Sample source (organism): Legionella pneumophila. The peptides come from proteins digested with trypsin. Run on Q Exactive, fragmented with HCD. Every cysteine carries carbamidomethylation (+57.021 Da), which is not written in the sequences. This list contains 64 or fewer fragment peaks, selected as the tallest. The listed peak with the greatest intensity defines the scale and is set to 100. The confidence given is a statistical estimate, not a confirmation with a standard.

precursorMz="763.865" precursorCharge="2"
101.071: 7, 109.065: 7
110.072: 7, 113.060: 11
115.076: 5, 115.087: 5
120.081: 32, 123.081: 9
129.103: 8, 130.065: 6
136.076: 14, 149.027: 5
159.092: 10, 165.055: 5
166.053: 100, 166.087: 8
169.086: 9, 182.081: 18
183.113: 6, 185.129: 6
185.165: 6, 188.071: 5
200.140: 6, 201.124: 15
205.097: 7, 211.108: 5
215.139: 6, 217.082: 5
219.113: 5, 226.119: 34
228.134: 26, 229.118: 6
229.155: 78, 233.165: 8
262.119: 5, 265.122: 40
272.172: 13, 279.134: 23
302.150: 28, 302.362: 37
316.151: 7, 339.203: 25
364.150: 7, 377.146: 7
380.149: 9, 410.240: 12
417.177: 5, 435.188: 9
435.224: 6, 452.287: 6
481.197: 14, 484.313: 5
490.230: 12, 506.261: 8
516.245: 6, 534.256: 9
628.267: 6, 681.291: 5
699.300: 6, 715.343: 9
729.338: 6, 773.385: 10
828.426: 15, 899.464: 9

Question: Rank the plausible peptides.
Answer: LNFDPQIAFTDVM[Oxidation] - 99%

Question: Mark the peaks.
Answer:
166.053: y1 +M[Oxidation]
265.122: y2 +V
380.149: y3 +D
481.197: y4 +T
628.267: y5 +F
699.300: y6 +A
228.134: b2 +LN
490.230: b4 +FD
715.343: b6 +PQ
828.426: b7 +I
899.464: b8 +A
201.124: y2-CH4SO
316.151: y3-CH4SO
681.291: y6-H2O
211.108: b2-NH3
200.140: a2
339.203: PQI internal
364.150: FTD internal
377.146: NFD internal
410.240: PQIA internal
435.188: AFTD internal
101.071: imm. Q
120.081: imm. F

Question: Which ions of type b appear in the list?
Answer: b2, b4, b6, b7 and b8.

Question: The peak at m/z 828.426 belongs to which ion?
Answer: What appears at m/z 828.426 is b7, namely the first 7 residues (LNFDPQI), charge 1+.

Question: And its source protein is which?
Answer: MMPL family transporter (I8Y58_000664, A0AAN5R427), residues 97 to 109 (shared; other genes: 2).